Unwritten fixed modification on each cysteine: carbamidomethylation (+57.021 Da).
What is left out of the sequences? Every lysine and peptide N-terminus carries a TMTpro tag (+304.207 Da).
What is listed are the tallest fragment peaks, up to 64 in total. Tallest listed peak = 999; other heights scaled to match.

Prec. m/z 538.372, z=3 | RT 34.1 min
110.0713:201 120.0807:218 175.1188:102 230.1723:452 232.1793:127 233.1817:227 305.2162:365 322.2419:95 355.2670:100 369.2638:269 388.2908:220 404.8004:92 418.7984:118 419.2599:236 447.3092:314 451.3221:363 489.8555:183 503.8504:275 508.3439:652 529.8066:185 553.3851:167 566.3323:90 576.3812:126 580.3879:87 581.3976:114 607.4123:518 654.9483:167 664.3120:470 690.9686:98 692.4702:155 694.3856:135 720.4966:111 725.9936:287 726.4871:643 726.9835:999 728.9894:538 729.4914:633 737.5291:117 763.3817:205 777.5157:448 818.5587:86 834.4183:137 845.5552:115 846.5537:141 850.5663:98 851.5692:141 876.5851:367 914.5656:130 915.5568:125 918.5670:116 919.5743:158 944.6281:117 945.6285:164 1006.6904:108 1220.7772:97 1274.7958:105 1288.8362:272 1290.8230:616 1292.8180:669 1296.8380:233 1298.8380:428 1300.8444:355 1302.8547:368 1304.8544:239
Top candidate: KVGIVGK
Confidence: 0.99
Modifications: only the fixed ones
Formula: C56[13C]21H136N12[15N]6O17
Bonds covered: 6 of 6
From protein: Large ribosomal subunit protein eL43 (RPL37A, P61513)
Species: Homo sapiens
Neutral mass: 1612.094 Da
Order not shown by the fragments: none
Ions assigned: [(305.2162, "cleaved tag"), (369.2638, "b1(2+)"), (418.7984, "b2(2+)"), (447.3092, "b3(2+)"), (451.3221, "y1"), (503.8504, "b4(2+)"), (508.3439, "y2"), (553.3851, "b5(2+)"), (607.4123, "y3"), (720.4966, "y4"), (777.5157, "y5"), (876.5851, "y6"), (1006.6904, "b4")]

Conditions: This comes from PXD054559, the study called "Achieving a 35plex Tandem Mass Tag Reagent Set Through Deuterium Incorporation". The sample analysed here came from Homo sapiens. Experimental condition: material: cells. Peptides were generated by digestion with trypsin. The data were collected using HCD fragmentation.